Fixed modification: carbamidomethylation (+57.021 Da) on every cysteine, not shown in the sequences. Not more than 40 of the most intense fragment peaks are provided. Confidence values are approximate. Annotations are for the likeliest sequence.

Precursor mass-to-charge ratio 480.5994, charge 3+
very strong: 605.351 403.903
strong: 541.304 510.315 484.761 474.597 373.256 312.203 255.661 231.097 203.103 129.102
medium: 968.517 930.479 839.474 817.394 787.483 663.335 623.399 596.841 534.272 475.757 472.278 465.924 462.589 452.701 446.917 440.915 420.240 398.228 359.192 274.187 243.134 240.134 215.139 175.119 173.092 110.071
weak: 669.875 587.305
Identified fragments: 605.351 y10^2, 403.903 y10^3, 541.304 y9^2, 510.315 y4, 255.661 y4^2, 203.103 a2, 312.203 y5^2, 474.597 precursor-18^3, 484.761 y8^2, 373.256 y3, 231.097 b2, 475.757 y8-18^2, 420.240 y7^2, 839.474 y7, 817.394 b7, 534.272 b9^2, 274.187 y2, 968.517 y8, 472.278 b4, 446.917 y11^3, 110.071 imm(H), 623.399 y5, 596.841 y10-17^2, 175.119 y1, 243.134 int IE, 359.192 b3, 215.139 int IE-28, 930.479 b8, 669.875 y11^2
Putative IDs:
#1 TEKIESEIHVVR (0.99)
Calculated monoisotopic mass: 1438.7780 Da
Mass error: -1.1 ppm
Matched intensity: 83%
Bond coverage: 10 of 11
Order not fixed by the main ion series: S6-E7

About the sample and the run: The sample: run type: standard. Tandem mass spectra were obtained by HCD. The peptides are synthetic standards.